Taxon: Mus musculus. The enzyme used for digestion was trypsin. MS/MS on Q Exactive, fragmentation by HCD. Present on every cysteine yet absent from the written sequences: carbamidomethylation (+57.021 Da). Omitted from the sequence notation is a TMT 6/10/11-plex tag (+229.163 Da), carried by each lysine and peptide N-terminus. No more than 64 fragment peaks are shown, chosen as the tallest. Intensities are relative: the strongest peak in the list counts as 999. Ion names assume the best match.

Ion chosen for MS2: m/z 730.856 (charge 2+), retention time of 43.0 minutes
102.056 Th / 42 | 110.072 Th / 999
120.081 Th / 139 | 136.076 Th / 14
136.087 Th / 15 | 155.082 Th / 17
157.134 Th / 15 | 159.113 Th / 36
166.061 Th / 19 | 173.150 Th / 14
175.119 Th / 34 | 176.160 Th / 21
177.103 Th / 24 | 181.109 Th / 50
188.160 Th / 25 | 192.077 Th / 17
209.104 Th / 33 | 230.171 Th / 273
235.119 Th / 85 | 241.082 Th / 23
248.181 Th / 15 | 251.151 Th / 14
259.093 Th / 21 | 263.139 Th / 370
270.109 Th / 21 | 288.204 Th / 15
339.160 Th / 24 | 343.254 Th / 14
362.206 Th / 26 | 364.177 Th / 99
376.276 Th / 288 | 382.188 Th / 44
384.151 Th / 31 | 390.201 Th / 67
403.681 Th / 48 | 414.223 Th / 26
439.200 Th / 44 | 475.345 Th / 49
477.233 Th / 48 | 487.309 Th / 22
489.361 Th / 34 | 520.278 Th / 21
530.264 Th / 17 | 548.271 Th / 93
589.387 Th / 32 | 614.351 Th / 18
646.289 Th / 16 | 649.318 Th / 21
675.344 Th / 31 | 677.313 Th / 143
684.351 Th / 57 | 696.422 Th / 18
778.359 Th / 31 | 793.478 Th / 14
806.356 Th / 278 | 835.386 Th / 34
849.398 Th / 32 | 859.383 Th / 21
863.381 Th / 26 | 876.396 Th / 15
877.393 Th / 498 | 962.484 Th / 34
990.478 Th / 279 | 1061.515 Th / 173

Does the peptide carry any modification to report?
No, none.

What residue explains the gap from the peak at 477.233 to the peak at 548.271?
Taking the difference yields 71.038, in agreement with alanine (A), residue mass 71.037.

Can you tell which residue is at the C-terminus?
Phenylalanine, F.

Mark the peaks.
110.072 = H immonium, 877.393 = b6, 263.139 = y2, 990.478 = b7, 806.356 = b5, 230.171 = intact tag, 1061.515 = b8, 677.313 = b4, 120.081 = F immonium, 548.271 = b3, 235.119 = int. HP, 390.201 = b1, 181.109 = int. AH-CO, 477.233 = b2, 382.188 = y3-H2O, 102.056 = E immonium, 962.484 = a7, 209.104 = int. AH, 849.398 = a6, 778.359 = a5, 362.206 = a1, 241.082 = int. EE-H2O, 259.093 = int. EE, 649.318 = a4, 520.278 = a3, 859.383 = b6-H2O, 530.264 = b3-H2O

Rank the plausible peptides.
CSAEEALAHPF
How sure: firm, 99%
Next best: none

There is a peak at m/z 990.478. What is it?
The peak at m/z 990.478 comes from b7, that is, the first 7 residues (CSAEEAL), charge 1+.

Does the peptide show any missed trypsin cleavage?
There are none.